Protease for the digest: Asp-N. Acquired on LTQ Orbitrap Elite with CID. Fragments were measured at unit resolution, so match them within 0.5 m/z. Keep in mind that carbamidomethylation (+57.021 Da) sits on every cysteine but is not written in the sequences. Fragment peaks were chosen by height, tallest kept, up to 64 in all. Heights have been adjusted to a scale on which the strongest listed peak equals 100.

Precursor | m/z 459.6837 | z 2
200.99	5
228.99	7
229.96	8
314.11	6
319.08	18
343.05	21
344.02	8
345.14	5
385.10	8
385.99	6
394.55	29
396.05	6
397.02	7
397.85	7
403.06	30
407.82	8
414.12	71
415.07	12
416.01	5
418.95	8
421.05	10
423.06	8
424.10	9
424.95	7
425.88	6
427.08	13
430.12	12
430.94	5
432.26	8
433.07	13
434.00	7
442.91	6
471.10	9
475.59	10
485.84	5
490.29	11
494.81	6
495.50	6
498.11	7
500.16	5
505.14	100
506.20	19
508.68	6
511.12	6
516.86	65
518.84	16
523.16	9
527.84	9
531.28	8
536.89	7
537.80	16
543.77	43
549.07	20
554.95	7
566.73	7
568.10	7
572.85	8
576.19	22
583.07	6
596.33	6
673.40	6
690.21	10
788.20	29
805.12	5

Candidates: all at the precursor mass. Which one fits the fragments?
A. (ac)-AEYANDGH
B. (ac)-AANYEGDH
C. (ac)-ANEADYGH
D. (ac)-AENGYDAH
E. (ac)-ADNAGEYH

E, (ac)-ADNAGEYH. b and y ions matched: 2 for A, 3 for B, 2 for C, 4 for D and 10 for E.

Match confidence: 0.99
Assignments: 319.08 (y2) | 505.14 (y4) | 576.19 (y5) | 690.21 (y6) | 403.06 (y7^2) | 228.99 (b2) | 343.05 (b3) | 414.12 (b4) | 471.10 (b5) | 430.12 (y3-H2O) | 788.20 (y7-NH3) | 396.05 (b4-H2O) | 397.02 (b4-NH3) | 583.07 (b6-NH3) | 200.99 (a2) | 415.07 (b4 isotope) | 506.20 (y4 isotope)